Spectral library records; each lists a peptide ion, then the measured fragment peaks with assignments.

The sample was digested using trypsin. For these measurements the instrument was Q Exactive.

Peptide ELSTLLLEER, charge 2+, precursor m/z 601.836
1) 153.066   6.2%
2) 158.092   11.3% [y1-NH3]
3) 162.935   9.1%
4) 164.118   15.2%
5) 169.134   7.2%
6) 171.076   7.5%
7) 173.129   8.1%
8) 174.447   5.8%
9) 175.119   63.3% [y1]
10) 191.080   5.5%
11) 197.128   45.4%
12) 199.178   9.2%
13) 209.140   84.5%
14) 210.025   18.4%
15) 215.139   72.4% [a2]
16) 217.081   7.6%
17) 217.135   13.0%
18) 225.124   17.4% [b2-H2O]
19) 226.118   7.5%
20) 227.174   9.4% [int. LL]
21) 233.092   7.6%
22) 237.135   56.5%
23) 240.134   12.1%
24) 240.676   7.6%
25) 241.081   11.7%
26) 243.109   10.2%
27) 243.134   14.0% [b2]
28) 245.076   10.4%
29) 250.459   6.8%
30) 252.348   7.7%
31) 258.145   8.4%
32) 260.196   7.6%
33) 271.174   9.5%
34) 304.162   39.5% [y2]
35) 350.165   17.9%
36) 377.183   16.2%
37) 391.231   11.8%
38) 395.193   20.3%
39) 419.244   15.0%
40) 428.249   9.3% [y7-H2O 2+]
41) 433.207   20.3% [y3]
42) 506.434   10.9%
43) 546.285   46.6% [y4]
44) 548.285   61.8%
45) 651.723   22.5%
46) 659.374   100.0% [y5]
47) 663.317   96.2%
48) 669.964   11.8%
49) 698.923   11.5%
50) 772.452   25.0% [y6]
51) 817.165   14.3%
52) 873.506   29.3% [y7]
53) 960.545   79.9% [y8]
54) 1145.599   20.8%
Assignment confidence: almost certain

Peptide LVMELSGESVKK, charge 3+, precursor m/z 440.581
1) 155.118   21.9%
2) 173.128   23.4%
3) 175.119   84.7%
4) 183.112   14.6%
5) 185.165   100.0% [a2]
6) 197.128   16.8%
7) 201.124   8.5%
8) 203.120   15.9%
9) 210.024   6.7%
10) 213.160   20.5% [b2]
11) 215.139   26.9%
12) 228.134   8.7%
13) 233.095   50.7%
14) 235.118   21.0%
15) 240.097   8.8%
16) 240.135   8.4%
17) 251.150   50.0%
18) 253.093   25.9%
19) 255.146   6.9%
20) 261.090   48.1%
21) 267.149   45.4%
22) 271.176   5.8%
23) 274.103   10.2% [int. SGE]
24) 275.208   37.2% [y2]
25) 281.087   5.5%
26) 288.202   50.6%
27) 294.181   22.7%
28) 315.160   30.2%
29) 321.154   5.6%
30) 322.188   7.8%
31) 343.126   9.7%
32) 348.165   6.8%
33) 366.176   61.3%
34) 367.708   5.6% [y7 2+]
35) 375.140   32.7%
36) 391.160   7.3%
37) 394.169   7.7%
38) 413.263   9.4%
39) 417.246   8.4%
40) 442.192   11.0%
41) 446.270   8.1%
42) 451.229   9.2%
43) 451.261   7.2%
44) 461.306   13.6% [y4]
45) 476.267   6.6%
46) 480.263   7.9% [y9-NH3 2+]
47) 485.219   6.5%
48) 527.290   5.9%
49) 528.278   8.8%
50) 543.340   9.9%
51) 545.304   14.1%
52) 559.356   23.6%
53) 591.292   8.5%
54) 603.323   6.6%
55) 606.315   5.8%
56) 618.321   7.5%
57) 647.375   46.2% [y6]
58) 656.341   7.6%
59) 664.341   11.4%
60) 706.388   7.5%
61) 734.404   94.0% [y7]
62) 745.436   28.0%
63) 847.484   68.4% [y8]
64) 976.530   21.6% [y9]
Assignment confidence: almost certain